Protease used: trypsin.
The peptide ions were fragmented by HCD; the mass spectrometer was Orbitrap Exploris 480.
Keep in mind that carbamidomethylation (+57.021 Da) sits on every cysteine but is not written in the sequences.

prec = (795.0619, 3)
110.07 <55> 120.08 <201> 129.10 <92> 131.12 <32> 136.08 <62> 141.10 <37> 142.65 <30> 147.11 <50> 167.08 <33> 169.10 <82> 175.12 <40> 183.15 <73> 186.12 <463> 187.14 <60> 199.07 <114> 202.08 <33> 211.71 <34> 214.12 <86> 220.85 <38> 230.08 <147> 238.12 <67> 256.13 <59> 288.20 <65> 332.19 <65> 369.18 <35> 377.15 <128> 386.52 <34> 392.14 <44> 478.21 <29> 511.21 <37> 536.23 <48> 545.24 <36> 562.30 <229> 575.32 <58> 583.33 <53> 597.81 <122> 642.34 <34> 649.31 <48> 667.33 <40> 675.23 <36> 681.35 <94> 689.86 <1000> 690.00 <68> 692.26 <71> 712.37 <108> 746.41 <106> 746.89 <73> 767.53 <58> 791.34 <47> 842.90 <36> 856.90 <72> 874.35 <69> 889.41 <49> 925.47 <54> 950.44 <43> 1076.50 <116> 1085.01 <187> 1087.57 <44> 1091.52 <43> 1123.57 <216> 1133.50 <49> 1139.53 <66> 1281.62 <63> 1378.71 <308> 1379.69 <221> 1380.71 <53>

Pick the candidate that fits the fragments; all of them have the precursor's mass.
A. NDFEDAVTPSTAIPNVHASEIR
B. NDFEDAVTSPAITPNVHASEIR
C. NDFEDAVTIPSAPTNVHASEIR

Best fit: C
Matches (b and y ions) = 9 for A, 11 for B and 14 for C.

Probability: 90%
Matched peaks:
y13²⁺	689.86
int NV-CO	186.12
y13	1378.71
y10²⁺	562.30
y10	1123.57
F immonium	120.08
b2	230.08
b3	377.15
y11²⁺	597.81
y6	712.37
y14²⁺	746.41
y13-NH3²⁺	681.35
int NV	214.12
int AP	169.10
b6	692.26
b8-H2O	874.35
int PSA-H2O	238.12
y2	288.20
int PSA	256.13
y5	575.32
H immonium	110.07
y8	925.47
int DFE	392.14
y1	175.12
int AP-CO	141.10
b6-NH3	675.23
a2	202.08